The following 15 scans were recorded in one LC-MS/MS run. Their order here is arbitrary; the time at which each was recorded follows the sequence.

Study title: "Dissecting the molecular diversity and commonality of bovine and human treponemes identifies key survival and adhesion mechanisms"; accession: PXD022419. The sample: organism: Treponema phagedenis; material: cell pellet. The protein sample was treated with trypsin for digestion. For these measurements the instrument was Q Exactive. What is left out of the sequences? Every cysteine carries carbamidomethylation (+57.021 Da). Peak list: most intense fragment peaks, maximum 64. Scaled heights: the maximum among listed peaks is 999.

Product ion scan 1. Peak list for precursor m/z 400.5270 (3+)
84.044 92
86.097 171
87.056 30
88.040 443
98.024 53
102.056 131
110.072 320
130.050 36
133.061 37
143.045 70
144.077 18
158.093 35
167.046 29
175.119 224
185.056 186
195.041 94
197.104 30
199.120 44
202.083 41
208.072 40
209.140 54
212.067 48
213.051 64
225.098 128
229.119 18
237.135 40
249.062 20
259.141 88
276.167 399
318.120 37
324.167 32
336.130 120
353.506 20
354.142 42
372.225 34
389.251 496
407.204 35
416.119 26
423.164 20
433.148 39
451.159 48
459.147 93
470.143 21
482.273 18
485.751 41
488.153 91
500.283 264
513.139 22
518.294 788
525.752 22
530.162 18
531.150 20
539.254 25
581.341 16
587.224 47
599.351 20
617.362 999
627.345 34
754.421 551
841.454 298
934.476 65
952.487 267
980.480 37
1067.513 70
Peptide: DNESHVELTR - 0.99
Assignments: y1 175.119; y2 276.167; y3 389.251; y4 518.294; y5 617.362; y6 754.421; y7 841.454; y8++ 485.751; y8+++ 324.167; y1-NH3 158.093; y2-NH3 259.141; y3-NH3 372.225; y4-H2O 500.283; y5-H2O 599.351; y8-H2O 952.487; y9-NH3 1067.513; b2-H2O 212.067; b2-NH3 213.051; a1 88.040; a2 202.083; int(SH-CO) 197.104; int(HV-CO) 209.140; int(SH) 225.098; int(VE) 229.119; int(HV) 237.135; int(ESH-H2O) 336.130; int(ESH) 354.142; imm. E-H2O 84.044; imm. L/I 86.097; imm. N 87.056; imm. E 102.056; imm. H 110.072
RT (min): 23.5

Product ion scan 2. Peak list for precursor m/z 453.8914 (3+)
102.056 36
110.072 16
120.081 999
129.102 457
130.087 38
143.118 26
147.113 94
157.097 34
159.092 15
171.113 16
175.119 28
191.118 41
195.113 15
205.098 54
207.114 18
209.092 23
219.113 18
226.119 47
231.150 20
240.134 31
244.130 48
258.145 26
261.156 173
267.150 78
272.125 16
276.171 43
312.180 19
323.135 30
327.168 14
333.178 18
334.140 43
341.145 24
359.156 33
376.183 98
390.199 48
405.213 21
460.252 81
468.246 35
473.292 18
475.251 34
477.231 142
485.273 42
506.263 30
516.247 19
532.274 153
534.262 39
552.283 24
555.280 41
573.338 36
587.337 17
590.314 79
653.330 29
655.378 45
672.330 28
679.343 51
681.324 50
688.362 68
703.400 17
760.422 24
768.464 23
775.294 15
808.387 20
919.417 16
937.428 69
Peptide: FFKEEFGVDNK - 0.99
Assignments: y1 147.113; y2 261.156; y3 376.183; y4 475.251; y5 532.274; y6 679.343; y7 808.387; y8 937.428; b4 552.283; b5 681.324; y1-H2O 129.102; y1-NH3 130.087; y2-NH3 244.130; y3-NH3 359.156; y8-H2O 919.417; a2 267.150; a5 653.330; int(GV) 157.097; int(FG) 205.098; int(KE-H2O) 240.134; int(KE) 258.145; int(GVD) 272.125; int(FK) 276.171; int(EFG) 334.140; int(FKE) 405.213; imm. E 102.056; imm. F 120.081
Probably mixed in: KLENIGLLSGGEK (3+), giving y3 333.178; y4 390.199; y5 477.231; b4 485.273; y6 590.314; b6 655.378; y7 703.400; y8 760.422; b7 768.464
RT (min): 40.1

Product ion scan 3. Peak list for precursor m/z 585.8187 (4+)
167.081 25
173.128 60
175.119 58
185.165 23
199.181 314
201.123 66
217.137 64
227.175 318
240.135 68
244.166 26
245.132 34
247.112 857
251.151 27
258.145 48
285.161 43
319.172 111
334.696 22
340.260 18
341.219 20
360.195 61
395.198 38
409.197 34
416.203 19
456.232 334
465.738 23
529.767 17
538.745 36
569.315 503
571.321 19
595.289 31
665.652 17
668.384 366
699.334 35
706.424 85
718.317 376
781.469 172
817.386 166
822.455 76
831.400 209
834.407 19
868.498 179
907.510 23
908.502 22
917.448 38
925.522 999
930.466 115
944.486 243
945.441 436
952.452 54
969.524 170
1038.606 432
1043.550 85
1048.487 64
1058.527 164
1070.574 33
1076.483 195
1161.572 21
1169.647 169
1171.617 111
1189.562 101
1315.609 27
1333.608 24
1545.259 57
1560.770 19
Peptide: ILGERPYDVQMLGSLVLHSGR - 0.99
Assignments: y1 175.119; y3 319.172; y4 456.232; y5 569.315; y5++ 285.161; y6 668.384; y6++ 334.696; y7 781.469; y8 868.498; y9 925.522; y10 1038.606; y11 1169.647; b2 227.175; b8 944.486; b9 1043.550; b10 1171.617; y9-H2O 907.510; y9-NH3 908.502; a2 199.181; int(SL-CO) 173.128; int(SL) 201.123; int(ML-CO) 217.137; int(LGS-H2O) 240.135; int(ML) 245.132; int(LH) 251.151; int(LGS) 258.145
RT (min): 63.3

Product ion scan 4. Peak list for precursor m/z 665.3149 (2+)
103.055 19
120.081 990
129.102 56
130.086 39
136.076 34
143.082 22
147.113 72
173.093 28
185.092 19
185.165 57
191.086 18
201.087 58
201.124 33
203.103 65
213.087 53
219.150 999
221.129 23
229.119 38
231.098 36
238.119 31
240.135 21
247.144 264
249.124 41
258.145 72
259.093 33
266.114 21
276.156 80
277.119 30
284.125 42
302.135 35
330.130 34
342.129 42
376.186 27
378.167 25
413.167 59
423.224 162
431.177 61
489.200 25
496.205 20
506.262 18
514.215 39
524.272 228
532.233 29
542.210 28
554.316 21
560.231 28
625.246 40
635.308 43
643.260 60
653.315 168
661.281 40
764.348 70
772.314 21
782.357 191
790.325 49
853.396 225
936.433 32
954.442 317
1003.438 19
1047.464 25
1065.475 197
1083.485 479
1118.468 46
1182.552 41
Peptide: FVETAEETFEK - 0.99
Assignments: y1 147.113; y2 276.156; y3 423.224; y4 524.272; y5 653.315; y6 782.357; y7 853.396; y8 954.442; y9 1083.485; y10 1182.552; b2 247.144; b3 376.186; y1-H2O 129.102; y1-NH3 130.086; y2-H2O 258.145; y4-H2O 506.262; y5-H2O 635.308; y6-H2O 764.348; y8-H2O 936.433; y9-H2O 1065.475; a2 219.150; int(TA) 173.093; int(AE) 201.087; int(VE-CO) 201.124; int(ET-CO) 203.103; int(ET-H2O) 213.087; int(TF-CO) 221.129; int(VE) 229.119; int(ET) 231.098; int(TF) 249.124; int(EE) 259.093; int(FE) 277.119; int(ETA-H2O) 284.125; int(ETA) 302.135; int(AEE) 330.130; int(ETF) 378.167; int(ETAE) 431.177; imm. F 120.081
RT (min): 40.6

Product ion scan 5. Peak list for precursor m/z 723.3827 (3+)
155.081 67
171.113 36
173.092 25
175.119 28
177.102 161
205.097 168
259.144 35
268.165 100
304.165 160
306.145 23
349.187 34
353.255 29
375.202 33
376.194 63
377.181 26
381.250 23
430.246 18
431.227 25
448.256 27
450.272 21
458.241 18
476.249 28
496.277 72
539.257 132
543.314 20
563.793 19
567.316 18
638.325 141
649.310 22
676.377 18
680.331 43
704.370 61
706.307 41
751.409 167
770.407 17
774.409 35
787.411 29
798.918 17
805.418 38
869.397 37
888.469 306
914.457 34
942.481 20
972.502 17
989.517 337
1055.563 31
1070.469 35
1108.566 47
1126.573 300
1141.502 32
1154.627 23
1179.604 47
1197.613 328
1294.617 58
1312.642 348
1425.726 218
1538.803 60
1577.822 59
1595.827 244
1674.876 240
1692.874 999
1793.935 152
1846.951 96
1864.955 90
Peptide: GFVATPGLIDAHTHLVYGGSR - 0.99
Assignments: y1 175.119; y4 376.194; y5 539.257; y6 638.325; y7 751.409; y8 888.469; y9 989.517; y10 1126.573; y10++ 563.793; y11 1197.613; y12 1312.642; y13 1425.726; y14 1538.803; y15 1595.827; y16 1692.874; y17 1793.935; y18 1864.955; y20+++ 704.370; b2 205.097; b3 304.165; b4 375.202; b5 476.249; y10-H2O 1108.566; y12-H2O 1294.617; y15-H2O 1577.822; y16-H2O 1674.876; y18-H2O 1846.951; b5-H2O 458.241; a2 177.102; a5 448.256; int(PG) 155.081; int(VA) 171.113; int(AT) 173.092; int(PGL) 268.165; int(VYGG) 377.181; int(PGLI) 381.250; int(PGLID) 496.277; int(PGLIDA) 567.316
RT (min): 50.1

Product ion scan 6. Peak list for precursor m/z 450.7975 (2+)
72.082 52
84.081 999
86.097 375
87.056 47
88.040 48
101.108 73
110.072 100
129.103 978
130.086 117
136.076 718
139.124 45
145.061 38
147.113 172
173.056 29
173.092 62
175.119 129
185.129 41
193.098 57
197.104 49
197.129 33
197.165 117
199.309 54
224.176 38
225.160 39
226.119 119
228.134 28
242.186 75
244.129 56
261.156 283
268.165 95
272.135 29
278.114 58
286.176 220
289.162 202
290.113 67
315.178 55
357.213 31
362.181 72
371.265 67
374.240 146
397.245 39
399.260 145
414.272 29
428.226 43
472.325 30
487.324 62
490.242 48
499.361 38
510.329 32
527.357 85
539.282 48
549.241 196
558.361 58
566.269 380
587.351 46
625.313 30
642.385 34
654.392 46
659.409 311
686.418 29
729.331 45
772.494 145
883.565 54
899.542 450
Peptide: KLTAIINK - 0.99
Assignments: y1 147.113; y2 261.156; y3 374.240; y4 487.324; y5 558.361; y6 659.409; y7 772.494; b2 242.186; b4 414.272; b5 527.357; y1-H2O 129.103; y1-NH3 130.086; y2-NH3 244.129; y3-NH3 357.213; y6-NH3 642.385; b2-H2O 224.176; b2-NH3 225.160; b4-NH3 397.245; b5-NH3 510.329; a1 101.108; a5 499.361; int(LTA-H2O) 268.165; int(LTA) 286.176; int(LTAI) 399.260; imm. K-NH3 84.081; imm. L/I 86.097; imm. N 87.056
RT (min): 25.6

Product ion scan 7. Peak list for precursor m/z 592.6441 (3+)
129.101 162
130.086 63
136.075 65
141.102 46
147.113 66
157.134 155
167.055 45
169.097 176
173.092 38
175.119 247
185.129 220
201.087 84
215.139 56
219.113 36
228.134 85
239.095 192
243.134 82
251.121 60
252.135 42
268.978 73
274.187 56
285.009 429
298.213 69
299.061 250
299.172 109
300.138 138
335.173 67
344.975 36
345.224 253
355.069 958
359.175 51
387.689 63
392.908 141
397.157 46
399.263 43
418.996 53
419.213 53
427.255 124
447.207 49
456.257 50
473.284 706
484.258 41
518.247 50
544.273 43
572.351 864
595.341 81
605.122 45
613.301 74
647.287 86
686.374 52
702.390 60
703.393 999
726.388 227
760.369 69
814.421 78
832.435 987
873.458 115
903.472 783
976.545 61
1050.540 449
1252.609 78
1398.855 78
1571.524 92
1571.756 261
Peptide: IALEPAMFAEMVQAVR - 0.99
Assignments: y1 175.119; y2 274.187; y3 345.224; y4 473.284; y5 572.351; y6 703.393; y7 832.435; y8 903.472; y9 1050.540; y11 1252.609; b2 185.129; b3 298.213; b4 427.255; b6 595.341; b7 726.388; b8 873.458; y4-NH3 456.257; y7-H2O 814.421; a2 157.134; a4 399.263; int(PA-CO) 141.102; int(PA) 169.097; int(AE-CO) 173.092; int(AE) 201.087; int(LE-CO) 215.139; int(FA) 219.113; int(VQ) 228.134; int(LE) 243.134; int(VQA) 299.172; int(PAM) 300.138; int(MVQ) 359.175; int(PAMF) 447.207; int(PAMFA) 518.247; int(PAMFAE) 647.287
RT (min): 79.2

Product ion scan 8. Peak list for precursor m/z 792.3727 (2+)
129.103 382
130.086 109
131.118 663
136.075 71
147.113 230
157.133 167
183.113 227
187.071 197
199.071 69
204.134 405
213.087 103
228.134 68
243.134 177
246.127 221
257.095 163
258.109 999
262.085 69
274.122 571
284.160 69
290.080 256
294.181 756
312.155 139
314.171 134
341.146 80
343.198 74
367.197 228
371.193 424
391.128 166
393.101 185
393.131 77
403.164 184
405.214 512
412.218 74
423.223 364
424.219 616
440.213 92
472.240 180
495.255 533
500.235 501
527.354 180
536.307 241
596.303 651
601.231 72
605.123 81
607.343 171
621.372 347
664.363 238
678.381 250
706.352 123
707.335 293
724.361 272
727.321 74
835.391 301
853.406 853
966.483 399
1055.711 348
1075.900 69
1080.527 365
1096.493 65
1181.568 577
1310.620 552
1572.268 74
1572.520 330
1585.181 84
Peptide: LCETNLEQTAGYGK - 0.99
Assignments: y1 147.113; y2 204.134; y3 367.197; y4 424.219; y5 495.255; y6 596.303; y7 724.361; y8 853.406; y9 966.483; y10 1080.527; y11 1181.568; y12 1310.620; b2 274.122; b3 403.164; y1-H2O 129.103; y1-NH3 130.086; y7-H2O 706.352; y7-NH3 707.335; y8-H2O 835.391; y13-NH3++ 727.321; b5-NH3 601.231; a2 246.127; int(NL) 228.134; int(LE) 243.134; int(EQ) 258.109; int(CE-CO) 262.085; int(CE) 290.080; int(LEQ) 371.193; int(CET) 391.128; int(LEQT) 472.240; imm. Y 136.075
RT (min): 38.1

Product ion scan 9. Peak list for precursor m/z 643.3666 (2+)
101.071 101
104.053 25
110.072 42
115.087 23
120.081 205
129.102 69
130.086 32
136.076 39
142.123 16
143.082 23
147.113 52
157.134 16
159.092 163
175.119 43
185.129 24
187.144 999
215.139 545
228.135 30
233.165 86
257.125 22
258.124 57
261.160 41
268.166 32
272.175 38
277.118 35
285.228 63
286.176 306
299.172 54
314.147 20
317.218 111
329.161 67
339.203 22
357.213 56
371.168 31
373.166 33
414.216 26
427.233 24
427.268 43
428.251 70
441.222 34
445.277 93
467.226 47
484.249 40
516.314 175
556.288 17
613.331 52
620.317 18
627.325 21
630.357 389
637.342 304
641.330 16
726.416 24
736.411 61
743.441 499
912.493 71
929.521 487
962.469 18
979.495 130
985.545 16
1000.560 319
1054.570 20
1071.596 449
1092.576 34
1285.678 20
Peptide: TLAAWLNAQGLK - 0.99
Assignments: y1 147.113; y3 317.218; y4 445.277; y5 516.314; y6 630.357; y7 743.441; y8 929.521; y9 1000.560; y10 1071.596; b2 215.139; b3 286.176; b4 357.213; y1-H2O 129.102; y1-NH3 130.086; y4-H2O 427.268; y4-NH3 428.251; y6-NH3 613.331; y7-NH3 726.416; y8-NH3 912.493; y10-NH3 1054.570; b3-H2O 268.166; b4-H2O 339.203; a2 187.144; int(AA-CO) 115.087; int(AA) 143.082; int(LA-CO) 157.134; int(LA) 185.129; int(LN) 228.135; int(AQG) 257.125; int(AW) 258.124; int(LNA) 299.172; int(NAQ) 314.147; int(AAW) 329.161; int(NAQG) 371.168; int(WLN) 414.216; int(LNAQ) 427.233; imm. Q 101.071; imm. W 159.092
Probably mixed in: IFFEGELINEVPVHER (3+), giving y1 175.119; b2 261.160; y3 441.222; y5 637.342; y6 736.411; y8 979.495; y9 1092.576
RT (min): 60.8

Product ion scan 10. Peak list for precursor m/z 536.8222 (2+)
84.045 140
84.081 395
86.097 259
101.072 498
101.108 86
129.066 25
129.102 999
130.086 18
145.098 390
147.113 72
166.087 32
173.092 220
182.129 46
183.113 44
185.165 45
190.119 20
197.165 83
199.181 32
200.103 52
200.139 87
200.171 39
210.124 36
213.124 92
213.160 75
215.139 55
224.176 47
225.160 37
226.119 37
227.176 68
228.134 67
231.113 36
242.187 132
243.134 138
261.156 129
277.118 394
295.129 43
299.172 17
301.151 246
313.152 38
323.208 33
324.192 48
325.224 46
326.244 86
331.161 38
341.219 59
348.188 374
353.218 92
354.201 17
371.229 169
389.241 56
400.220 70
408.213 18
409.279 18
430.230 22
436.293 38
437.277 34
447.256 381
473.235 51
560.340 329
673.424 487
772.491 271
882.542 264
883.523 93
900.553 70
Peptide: TAQVIIVSNK - 0.99
Assignments: y1 147.113; y2 261.156; y3 348.188; y4 447.256; y5 560.340; y6 673.424; y7 772.491; y8 900.553; b2 173.092; b3 301.151; b4 400.220; y1-H2O 129.102; y1-NH3 130.086; y3-NH3 331.161; y4-NH3 430.230; y8-H2O 882.542; y8-NH3 883.523; a2 145.098; int(VI-CO) 185.165; int(II-CO) 199.181; int(AQ) 200.103; int(QV-CO) 200.139; int(VI) 213.160; int(II) 227.176; int(QV) 228.134; int(AQV) 299.172; int(VII) 326.244; int(QVI) 341.219; imm. Q-NH3 84.045; imm. K-NH3 84.081; imm. L/I 86.097; imm. Q 101.072; imm. K 101.108
RT (min): 32.2

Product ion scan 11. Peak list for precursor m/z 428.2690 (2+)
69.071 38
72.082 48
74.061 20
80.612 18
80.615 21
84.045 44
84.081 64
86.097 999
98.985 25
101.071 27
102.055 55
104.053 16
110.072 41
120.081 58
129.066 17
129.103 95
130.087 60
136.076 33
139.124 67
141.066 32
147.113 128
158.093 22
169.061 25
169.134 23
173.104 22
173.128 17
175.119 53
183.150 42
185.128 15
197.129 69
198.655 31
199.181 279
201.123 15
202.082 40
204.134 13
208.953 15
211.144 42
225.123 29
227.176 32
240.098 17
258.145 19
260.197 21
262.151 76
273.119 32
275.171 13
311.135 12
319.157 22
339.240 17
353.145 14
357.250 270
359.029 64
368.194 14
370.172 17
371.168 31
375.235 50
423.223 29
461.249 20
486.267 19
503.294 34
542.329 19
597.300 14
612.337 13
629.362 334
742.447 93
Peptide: IISNAPLK - 0.99
Assignments: y1 147.113; y2 260.197; y3 357.250; y5 542.329; y6 629.362; y7 742.447; b2 227.176; y1-H2O 129.103; y1-NH3 130.087; y3-H2O 339.240; y6-NH3 612.337; a2 199.181; int(IS-CO) 173.128; int(PL-CO) 183.150; int(IS) 201.123; int(SN) 202.082; int(PL) 211.144; int(SNA) 273.119; int(SNAP) 370.172; imm. K-NH3 84.081; imm. L/I 86.097
RT (min): 27.9

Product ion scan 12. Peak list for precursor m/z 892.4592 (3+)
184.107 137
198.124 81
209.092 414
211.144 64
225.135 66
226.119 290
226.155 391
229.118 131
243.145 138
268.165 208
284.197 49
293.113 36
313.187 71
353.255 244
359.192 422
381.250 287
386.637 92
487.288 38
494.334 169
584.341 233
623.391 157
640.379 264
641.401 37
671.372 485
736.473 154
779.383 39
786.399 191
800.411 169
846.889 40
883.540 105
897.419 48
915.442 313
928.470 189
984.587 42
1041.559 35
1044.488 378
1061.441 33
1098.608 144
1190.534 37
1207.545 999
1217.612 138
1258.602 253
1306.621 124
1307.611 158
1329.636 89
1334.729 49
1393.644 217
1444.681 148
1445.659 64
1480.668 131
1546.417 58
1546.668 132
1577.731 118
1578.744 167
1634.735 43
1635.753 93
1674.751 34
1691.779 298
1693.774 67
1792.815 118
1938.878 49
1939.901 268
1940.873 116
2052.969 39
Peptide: NKPIGIIFTGGPSSVYEEDSPKPDK - 0.99
Assignments: y3 359.192; y4 487.288; y5 584.341; y6 671.372; y7 786.399; y8 915.442; y9 1044.488; y10 1207.545; y11 1306.621; y12 1393.644; y13 1480.668; y14 1577.731; y15 1634.735; y16 1691.779; y17 1792.815; y18 1939.901; y19 2052.969; b2 243.145; b6 623.391; b7 736.473; b8 883.540; b9 984.587; y10-NH3 1190.534; y16-NH3 1674.751; b2-H2O 225.135; b2-NH3 226.119; int(PI) 211.144; int(KP) 226.155; int(PIG) 268.165; int(IGI) 284.197; int(YE) 293.113; int(SPK) 313.187; int(PIGI) 381.250; int(PIGII) 494.334; int(PIGIIF) 641.401; y14 M+1 1578.744
RT (min): 49.1

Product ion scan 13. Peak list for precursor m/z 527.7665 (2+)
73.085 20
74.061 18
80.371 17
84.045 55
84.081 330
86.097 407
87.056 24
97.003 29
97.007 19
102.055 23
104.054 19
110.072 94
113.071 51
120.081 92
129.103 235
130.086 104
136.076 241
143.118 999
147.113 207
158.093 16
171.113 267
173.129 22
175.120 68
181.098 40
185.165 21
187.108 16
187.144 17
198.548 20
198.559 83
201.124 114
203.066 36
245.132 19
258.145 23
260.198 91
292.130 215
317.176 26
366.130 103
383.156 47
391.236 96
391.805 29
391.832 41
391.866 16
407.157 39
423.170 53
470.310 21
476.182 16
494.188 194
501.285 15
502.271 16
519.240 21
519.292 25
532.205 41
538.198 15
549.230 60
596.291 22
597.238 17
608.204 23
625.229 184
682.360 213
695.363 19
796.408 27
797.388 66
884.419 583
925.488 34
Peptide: AVSDYQMIK - 0.99
Assignments: y1 147.113; y2 260.198; y3 391.236; y4 519.292; y5 682.360; y6 797.388; y7 884.419; b2 171.113; b3 258.145; y1-H2O 129.103; y1-NH3 130.086; y4-H2O 501.285; y4-NH3 502.271; a2 143.118; int(VS) 187.108; int(SD) 203.066; int(MI) 245.132; int(YQ) 292.130; int(SDY) 366.130; int(DYQ) 407.157; int(YQM) 423.170; int(SDYQ) 494.188; int(DYQM) 538.198; imm. Q-NH3 84.045; imm. K-NH3 84.081; imm. L/I 86.097; imm. M 104.054; imm. Y 136.076
RT (min): 36.9

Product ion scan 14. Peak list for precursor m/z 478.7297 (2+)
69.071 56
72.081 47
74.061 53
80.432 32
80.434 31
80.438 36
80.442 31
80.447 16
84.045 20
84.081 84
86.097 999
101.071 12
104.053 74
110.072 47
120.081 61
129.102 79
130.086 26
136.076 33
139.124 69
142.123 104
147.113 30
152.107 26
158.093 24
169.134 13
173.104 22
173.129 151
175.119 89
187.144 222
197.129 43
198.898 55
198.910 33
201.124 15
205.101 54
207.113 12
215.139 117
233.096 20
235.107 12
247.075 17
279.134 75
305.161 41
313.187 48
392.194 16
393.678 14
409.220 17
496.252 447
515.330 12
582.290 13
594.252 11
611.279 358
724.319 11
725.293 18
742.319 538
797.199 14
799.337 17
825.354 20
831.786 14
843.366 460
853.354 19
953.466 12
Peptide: ITMDSSFR - 0.99
Assignments: y1 175.119; y3 409.220; y4 496.252; y5 611.279; y6 742.319; y7 843.366; b2 215.139; y1-NH3 158.093; y2-NH3 305.161; y3-NH3 392.194; y5-NH3 594.252; y6-NH3 725.293; y7-H2O 825.354; b2-H2O 197.129; a2 187.144; int(TM-CO) 205.101; int(SF-CO) 207.113; int(TM) 233.096; int(SF) 235.107; int(MD) 247.075; imm. T 74.061; imm. L/I 86.097; imm. M 104.053; imm. F 120.081
RT (min): 37.4

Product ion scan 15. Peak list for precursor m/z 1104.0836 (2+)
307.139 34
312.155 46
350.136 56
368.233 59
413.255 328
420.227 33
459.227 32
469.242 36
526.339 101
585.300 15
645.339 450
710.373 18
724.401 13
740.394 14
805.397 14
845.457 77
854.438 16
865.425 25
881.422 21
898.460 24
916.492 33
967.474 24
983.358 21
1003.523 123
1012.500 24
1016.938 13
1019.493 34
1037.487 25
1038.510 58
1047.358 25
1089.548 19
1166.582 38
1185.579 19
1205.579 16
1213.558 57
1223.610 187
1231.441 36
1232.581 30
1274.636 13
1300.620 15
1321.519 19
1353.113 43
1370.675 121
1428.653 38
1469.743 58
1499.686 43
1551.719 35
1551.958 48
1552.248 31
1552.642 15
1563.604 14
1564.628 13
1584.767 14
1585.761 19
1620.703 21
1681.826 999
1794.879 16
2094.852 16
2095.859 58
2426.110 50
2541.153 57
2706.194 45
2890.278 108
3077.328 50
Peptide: ILWLPDVFGYSASLPQICK - 0.99
Assignments: y2 307.139; y3 420.227; y5 645.339; y7 845.457; y8 916.492; y9 1003.523; y10 1166.582; y11 1223.610; y12 1370.675; y13 1469.743; y14 1584.767; y15 1681.826; b3 413.255; b4 526.339; int(PDV) 312.155; int(PDVF) 459.227; y14 M+1 1585.761
RT (min): 86.9